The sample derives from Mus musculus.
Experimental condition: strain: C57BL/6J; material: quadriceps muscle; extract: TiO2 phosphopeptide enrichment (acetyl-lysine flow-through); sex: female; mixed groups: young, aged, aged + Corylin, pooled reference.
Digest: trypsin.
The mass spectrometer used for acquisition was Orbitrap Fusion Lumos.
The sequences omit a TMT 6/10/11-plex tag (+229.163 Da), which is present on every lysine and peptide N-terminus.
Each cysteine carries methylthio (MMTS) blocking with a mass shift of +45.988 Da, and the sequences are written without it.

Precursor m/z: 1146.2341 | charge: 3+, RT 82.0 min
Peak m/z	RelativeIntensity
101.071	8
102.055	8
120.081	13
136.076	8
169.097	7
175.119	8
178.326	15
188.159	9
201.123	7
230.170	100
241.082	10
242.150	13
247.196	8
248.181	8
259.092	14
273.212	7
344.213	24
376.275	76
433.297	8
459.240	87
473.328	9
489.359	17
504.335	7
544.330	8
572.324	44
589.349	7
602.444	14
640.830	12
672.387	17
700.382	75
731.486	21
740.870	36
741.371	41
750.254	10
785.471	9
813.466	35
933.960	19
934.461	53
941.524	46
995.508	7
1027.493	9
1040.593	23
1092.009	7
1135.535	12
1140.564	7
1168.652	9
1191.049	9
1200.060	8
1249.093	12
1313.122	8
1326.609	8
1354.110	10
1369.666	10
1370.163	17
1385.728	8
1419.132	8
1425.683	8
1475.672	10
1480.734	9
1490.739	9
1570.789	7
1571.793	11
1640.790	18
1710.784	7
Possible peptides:
1) NDLQLQVQSEADSLADAEERCDQ(deam)LIK [99%]
PTMs: deamidation on Q23 | Calculated monoisotopic mass: 3435.6903 Da | Explained intensity: 71% | Cleavages seen: 16 of 25 | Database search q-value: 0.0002
Fragment ions:
230.170 intact tag
459.240 b2
376.275 y1
700.382 b4
941.524 b6
572.324 b3
741.371 y10++ iso1
740.870 y10++
813.466 b5
344.213 b1
1040.593 b7
731.486 y4
933.960 y14++
1640.790 b13-NH3
672.387 a4
489.359 y2
259.092 internal EE
602.444 y3
242.150 internal LQ
640.830 y8++
1571.793 b12 iso1
241.082 internal EE-H2O
1480.734 y10
1168.652 b8
785.471 a5
102.055 Imm-E
101.071 Imm-Q
544.330 a3
1140.564 precursor-NH3+++
201.123 internal SL
1570.789 b12
995.508 y6